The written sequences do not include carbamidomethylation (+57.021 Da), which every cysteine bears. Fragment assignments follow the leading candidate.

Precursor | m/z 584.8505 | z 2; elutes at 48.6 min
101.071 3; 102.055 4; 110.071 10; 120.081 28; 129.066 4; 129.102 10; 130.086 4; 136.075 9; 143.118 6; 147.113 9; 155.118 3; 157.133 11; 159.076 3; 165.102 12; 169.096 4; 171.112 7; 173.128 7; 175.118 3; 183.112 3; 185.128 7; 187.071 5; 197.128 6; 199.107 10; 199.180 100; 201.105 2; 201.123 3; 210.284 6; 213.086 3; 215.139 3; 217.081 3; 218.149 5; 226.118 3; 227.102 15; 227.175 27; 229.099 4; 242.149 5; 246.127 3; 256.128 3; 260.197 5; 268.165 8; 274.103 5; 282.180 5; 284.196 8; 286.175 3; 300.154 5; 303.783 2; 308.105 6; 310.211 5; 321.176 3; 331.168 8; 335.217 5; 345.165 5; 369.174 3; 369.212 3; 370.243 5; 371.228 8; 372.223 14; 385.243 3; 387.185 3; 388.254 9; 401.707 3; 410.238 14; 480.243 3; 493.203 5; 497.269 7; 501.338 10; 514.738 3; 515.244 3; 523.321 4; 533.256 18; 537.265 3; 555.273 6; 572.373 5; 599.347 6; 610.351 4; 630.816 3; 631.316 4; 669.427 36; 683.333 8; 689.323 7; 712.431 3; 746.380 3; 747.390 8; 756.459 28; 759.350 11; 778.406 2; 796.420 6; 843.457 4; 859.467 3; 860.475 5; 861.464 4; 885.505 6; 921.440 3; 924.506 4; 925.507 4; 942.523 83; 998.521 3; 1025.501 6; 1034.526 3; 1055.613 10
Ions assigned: y1+ (147.113); y2+ (260.197); y3+ (388.254); y4+ (501.338); y5+ (572.373); y6+ (669.427); y6++ (335.217); y7+ (756.459); y8+ (885.505); y9+ (942.523); y10+ (1055.613); b2+ (227.175); b3+ (284.196); y1-H2O+ (129.102); y1-NH3+ (130.086); y3-H2O+ (370.243); y3-NH3+ (371.228); y9-H2O+ (924.506); a2+ (199.180); internal LG-CO (143.118); internal AL-CO (157.133); internal GE-CO (159.076); internal PA (169.096); internal LG (171.112); internal AL (185.128); internal GE (187.071); internal ES (217.081); internal LQ (242.149); internal SPA (256.128); internal GES (274.103); internal PAL (282.180); internal LGE (300.154); internal SPAL (369.212); internal LGES (387.185); internal PALQ (410.238); internal PALQI (523.321); imm(Q) (101.071); imm(E) (102.055); y9-H2O+ iso1 (925.507)
Peptide call: LLGESPALQIK (confident, 99%)
Modifications: none
Calculated mass: 1167.6863 Da
Share of listed intensity explained: 58%
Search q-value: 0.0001

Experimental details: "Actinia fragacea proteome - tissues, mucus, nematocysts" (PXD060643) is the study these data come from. Biological source: Actinia fragacea. Conditions of this sample: material: nematocysts; extract: SDT buffer protein extract, trypsin digest. Proteolysis was carried out with trypsin. Acquired on Q Exactive HF.